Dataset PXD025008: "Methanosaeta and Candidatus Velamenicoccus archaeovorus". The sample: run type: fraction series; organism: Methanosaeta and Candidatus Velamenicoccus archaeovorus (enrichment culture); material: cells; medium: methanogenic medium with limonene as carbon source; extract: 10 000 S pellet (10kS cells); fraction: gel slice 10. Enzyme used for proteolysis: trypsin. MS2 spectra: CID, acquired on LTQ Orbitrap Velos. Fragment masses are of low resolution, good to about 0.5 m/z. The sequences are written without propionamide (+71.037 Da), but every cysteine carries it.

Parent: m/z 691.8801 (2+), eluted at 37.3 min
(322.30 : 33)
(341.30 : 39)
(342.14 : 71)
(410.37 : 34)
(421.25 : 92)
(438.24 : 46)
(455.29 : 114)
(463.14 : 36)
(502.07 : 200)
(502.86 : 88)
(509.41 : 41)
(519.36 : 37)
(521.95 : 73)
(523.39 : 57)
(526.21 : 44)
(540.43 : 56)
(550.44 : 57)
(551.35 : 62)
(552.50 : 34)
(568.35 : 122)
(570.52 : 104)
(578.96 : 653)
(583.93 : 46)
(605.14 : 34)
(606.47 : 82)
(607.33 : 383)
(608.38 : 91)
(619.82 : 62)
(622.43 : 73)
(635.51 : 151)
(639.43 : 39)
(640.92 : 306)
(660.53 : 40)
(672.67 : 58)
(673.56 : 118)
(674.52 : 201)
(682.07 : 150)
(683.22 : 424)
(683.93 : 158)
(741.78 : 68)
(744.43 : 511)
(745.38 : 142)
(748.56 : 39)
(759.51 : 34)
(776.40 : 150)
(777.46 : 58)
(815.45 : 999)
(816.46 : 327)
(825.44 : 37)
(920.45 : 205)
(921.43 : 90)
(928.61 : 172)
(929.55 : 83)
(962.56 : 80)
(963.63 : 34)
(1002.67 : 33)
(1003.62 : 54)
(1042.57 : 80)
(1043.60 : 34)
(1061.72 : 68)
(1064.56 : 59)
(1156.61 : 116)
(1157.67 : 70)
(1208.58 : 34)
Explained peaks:
322.30,y2 +FR
421.25,y3 +V
607.33,y5 +GE
744.43,y6 +H
815.45,y7 +A
928.61,y8 +I
1042.57,y9 +N
521.95,y9++
1156.61,y10 +N
578.96,y10++
635.51,y11++ +I
341.30,b3 +LIN
455.29,b4 +N
568.35,b5 +I
639.43,b6 +A
776.40,b7 +H
962.56,b9 +GE
1061.72,b10 +V
1208.58,b11 +F
438.24,b4-NH3
551.35,b5-NH3
622.43,b6-NH3
759.51,b7-NH3
540.43,a5
748.56,a7
683.22,p-H2O++
608.38,y5 iso1
745.38,y6 iso1
777.46,b7 iso1
816.46,y7 iso1
929.55,y8 iso1
963.63,b9 iso1
1157.67,y10 iso1
Call: LINNIAHGEVFR
Confidence: 0.99
Modifications: none
Chemical formula: C62H99N19O17
Precursor mass error: -0.7 ppm
Matched intensity: 67%
Backbone bonds with an ion: 10 of 11